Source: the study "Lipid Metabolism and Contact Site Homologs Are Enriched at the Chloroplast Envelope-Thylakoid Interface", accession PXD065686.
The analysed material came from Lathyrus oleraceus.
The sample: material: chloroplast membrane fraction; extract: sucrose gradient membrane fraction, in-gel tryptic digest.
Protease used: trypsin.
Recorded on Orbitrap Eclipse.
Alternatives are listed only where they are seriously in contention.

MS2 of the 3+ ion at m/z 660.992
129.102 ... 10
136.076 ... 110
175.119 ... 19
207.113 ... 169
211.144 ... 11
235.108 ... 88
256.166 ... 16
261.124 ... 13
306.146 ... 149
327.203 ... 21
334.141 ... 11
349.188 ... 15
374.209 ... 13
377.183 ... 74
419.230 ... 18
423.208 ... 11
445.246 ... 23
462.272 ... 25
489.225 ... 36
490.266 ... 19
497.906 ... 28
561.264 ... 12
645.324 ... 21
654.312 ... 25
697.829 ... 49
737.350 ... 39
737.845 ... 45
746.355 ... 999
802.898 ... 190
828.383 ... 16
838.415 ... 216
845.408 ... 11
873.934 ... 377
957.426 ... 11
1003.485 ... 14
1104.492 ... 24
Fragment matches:
175.12,y1 +R
489.23,y4 +PGC(cam)
645.32,y5 +R
845.41,y7 +AE
423.21,y7^2+
561.26,y9^2+ +FE
654.31,y11^2+ +SV
697.83,y12^2+ +S
746.36,y13^2+ +P
802.90,y14^2+ +L
838.42,y15^2+ +A
873.93,y16^2+ +A
235.11,b2 +AY
306.15,b3 +A
377.18,b4 +A
490.27,b5 +L
828.38,y7-17
957.43,y8-17
1104.49,y9-17
737.35,y13-18^2+
737.85,y13-17^2+
207.11,a2
349.19,a4
462.27,a5
211.14,internal LP
256.17,internal AAL
419.23,internal YAAL
136.08,Imm-Y
Peptide matches:
1) AYAALPSSVFEAERPGC(cam)R [99%]
Modifications: carbamidomethylation on C17 | Molecular formula: C86H133N25O27S | Explained intensity: 95% | Cleavages seen: 11 of 17 | Source protein: Protein RETICULATA, chloroplastic (KIW84_034296, A0A9D4Y2F9) | Residues: 305-322 | Organism: Pisum sativum | Order not shown by the fragments: A1-Y2, S8-V9, F10-E11, A12-E13, P15-C17